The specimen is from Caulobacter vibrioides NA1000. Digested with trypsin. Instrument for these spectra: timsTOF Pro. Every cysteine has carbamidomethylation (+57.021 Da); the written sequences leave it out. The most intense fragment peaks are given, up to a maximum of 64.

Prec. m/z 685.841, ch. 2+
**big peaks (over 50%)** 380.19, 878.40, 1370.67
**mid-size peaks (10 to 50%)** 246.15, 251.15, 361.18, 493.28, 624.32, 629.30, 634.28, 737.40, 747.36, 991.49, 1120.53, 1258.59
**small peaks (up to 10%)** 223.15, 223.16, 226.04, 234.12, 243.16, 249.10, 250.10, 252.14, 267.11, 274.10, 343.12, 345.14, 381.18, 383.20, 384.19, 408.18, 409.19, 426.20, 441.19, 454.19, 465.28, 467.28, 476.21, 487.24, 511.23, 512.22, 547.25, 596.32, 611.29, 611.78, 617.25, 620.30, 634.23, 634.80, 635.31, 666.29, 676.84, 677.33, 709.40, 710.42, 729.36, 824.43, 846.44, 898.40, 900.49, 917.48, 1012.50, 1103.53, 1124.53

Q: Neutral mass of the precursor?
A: The neutral mass is 1369.667 Da, from (m/z − 1.00728) × 2.

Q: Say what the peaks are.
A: 223.15 (a2), 246.15 (y2), 249.10 (internal HE-H2O), 251.15 (b2), 267.11 (internal HE), 274.10 (internal SAD), 361.18 (y3), 380.19 (b3), 465.28 (a4), 476.21 (y4), 487.24 (y9-H2O++), 493.28 (b4), 511.23 (internal HEIM), 547.25 (y5), 596.32 (a5), 617.25 (y6-NH3), 624.32 (b5), 629.30 (y11++), 634.28 (y6), 676.84 (p-H2O++), 677.33 (p-NH3++), 709.40 (a6), 729.36 (y7-H2O), 737.40 (b6), 747.36 (y7), 824.43 (b7), 878.40 (y8), 991.49 (y9), 1120.53 (y10), 1370.67 (p)

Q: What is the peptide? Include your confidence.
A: LHEIMISADDAR
Probability: 99%
Competing matches: none in contention